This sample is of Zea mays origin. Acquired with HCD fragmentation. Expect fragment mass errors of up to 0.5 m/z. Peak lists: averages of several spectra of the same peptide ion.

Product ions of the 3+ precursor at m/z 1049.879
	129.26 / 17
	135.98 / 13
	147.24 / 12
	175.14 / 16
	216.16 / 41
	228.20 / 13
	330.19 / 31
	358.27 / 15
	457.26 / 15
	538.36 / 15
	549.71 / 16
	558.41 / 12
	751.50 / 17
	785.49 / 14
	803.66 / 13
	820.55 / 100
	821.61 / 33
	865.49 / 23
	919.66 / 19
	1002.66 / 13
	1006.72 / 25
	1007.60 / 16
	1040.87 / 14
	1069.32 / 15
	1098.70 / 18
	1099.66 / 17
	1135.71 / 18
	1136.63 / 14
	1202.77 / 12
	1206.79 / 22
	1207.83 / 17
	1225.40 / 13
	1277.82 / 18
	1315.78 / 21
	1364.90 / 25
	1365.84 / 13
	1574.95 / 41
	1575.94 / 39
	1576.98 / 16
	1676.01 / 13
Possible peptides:
#1 SQNLGQAAAAVAAATM[Oxidation]TPISAAESVPANHLLR	strong
PTMs: oxidation on M16 | Formula: C133H223N41O45S
Peak labels:
* 175.14 = y1
* 538.36 = y4
* 820.55 = y7
* 919.66 = y8
* 1006.72 = y9
* 1135.71 = y10
* 1206.79 = y11
* 1277.82 = y12
* 1364.90 = y13
* 1574.95 = y15
* 1676.01 = y16
* 1069.32 = y21²⁺
* 1225.40 = y25²⁺
* 216.16 = b2
* 330.19 = b3
* 1315.78 = y27-H2O²⁺
* 821.61 = y7 M+1
* 1007.60 = y9 M+1
* 1207.83 = y11 M+1
* 1365.84 = y13 M+1
* 1575.94 = y15 M+1